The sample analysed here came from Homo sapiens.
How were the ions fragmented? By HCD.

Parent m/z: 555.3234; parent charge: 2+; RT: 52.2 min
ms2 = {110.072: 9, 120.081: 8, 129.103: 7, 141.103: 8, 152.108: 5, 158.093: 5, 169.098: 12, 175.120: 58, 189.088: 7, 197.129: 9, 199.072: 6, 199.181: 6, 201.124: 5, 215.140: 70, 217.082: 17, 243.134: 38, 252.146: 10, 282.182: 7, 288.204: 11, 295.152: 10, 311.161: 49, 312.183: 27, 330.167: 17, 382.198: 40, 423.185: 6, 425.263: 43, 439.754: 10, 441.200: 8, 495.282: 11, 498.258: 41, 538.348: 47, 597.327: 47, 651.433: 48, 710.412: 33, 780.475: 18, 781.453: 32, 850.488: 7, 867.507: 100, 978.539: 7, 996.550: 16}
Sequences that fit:
1. LESELLLHR - 90%
Molecular formula: C49H84N14O15; Theoretical neutral mass: 1108.6241 Da; Precursor error: +7.4 ppm; Explained intensity: 58%; Bonds covered: 7 of 8; Source protein: Zinc finger and BTB domain-containing protein 47 (ZBTB47, Q9UFB7); Position in protein: 474-482; Protein's organism: Homo sapiens; Precursor neutral mass: 1108.632 Da; Order not shown by the fragments: L7-H8
Peak labels: 867.507 -> y7, 215.140 -> a2, 175.120 -> y1, 651.433 -> y5, 538.348 -> y4, 425.263 -> y3, 243.134 -> b2, 780.475 -> y6, 217.082 -> internal ES, 330.167 -> b3, 996.550 -> y8, 295.152 -> y2-NH3, 110.072 -> imm. H, 441.200 -> b4-H2O, 850.488 -> y7-NH3, 189.088 -> internal ES-CO, 978.539 -> y8-H2O, 199.072 -> internal ES-H2O, 158.093 -> y1-NH3